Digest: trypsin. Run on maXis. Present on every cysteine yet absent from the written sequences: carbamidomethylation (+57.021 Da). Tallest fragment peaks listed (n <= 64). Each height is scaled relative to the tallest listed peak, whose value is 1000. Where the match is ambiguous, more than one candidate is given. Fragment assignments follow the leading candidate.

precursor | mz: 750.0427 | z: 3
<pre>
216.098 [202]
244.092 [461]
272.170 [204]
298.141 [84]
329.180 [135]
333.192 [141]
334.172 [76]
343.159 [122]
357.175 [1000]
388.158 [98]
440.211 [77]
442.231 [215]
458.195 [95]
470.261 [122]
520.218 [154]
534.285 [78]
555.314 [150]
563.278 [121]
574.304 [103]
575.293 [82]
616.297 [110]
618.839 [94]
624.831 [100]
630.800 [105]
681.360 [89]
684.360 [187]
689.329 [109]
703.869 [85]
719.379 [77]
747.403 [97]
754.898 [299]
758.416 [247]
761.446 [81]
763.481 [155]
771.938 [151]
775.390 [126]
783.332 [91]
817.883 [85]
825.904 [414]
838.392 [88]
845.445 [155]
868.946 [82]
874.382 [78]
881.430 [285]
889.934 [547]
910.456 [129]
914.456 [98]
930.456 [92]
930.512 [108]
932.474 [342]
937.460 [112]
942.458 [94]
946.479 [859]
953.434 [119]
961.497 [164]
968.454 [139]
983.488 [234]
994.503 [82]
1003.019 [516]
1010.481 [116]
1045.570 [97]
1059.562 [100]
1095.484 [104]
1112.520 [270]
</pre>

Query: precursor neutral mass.
That works out to 2247.106 Da: (m/z − 1.00728) × 3.

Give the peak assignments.
y2 +WK = 333.192; y5 +KEE = 719.379; y7 +IE = 961.497; y9++ +SV = 574.304; y10++ +T = 624.831; y12++ +DW = 775.390; y13++ +T = 825.904; y14++ +Q = 889.934; y15++ +L = 946.479; y16++ +I = 1003.019; b2 +NE = 244.092; b3 +I = 357.175; b4 +L = 470.261; y14-NH3++ = 881.430; y15-H2O++ = 937.460; y16-NH3++ = 994.503; b6-H2O = 681.360; a2 = 216.098; a3 = 329.180

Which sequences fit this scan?
NEILQTDWTSVIEKEEWK (very strong, 99%)

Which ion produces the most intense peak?
Identity of m/z 357.175: b3 - the first 3 residues (NEI), charge 1+.

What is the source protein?
Alpha/beta-Hydrolases superfamily protein (MHK10.17, F4IN30), residues 385 to 402 (other genes whose proteins hold it: 2).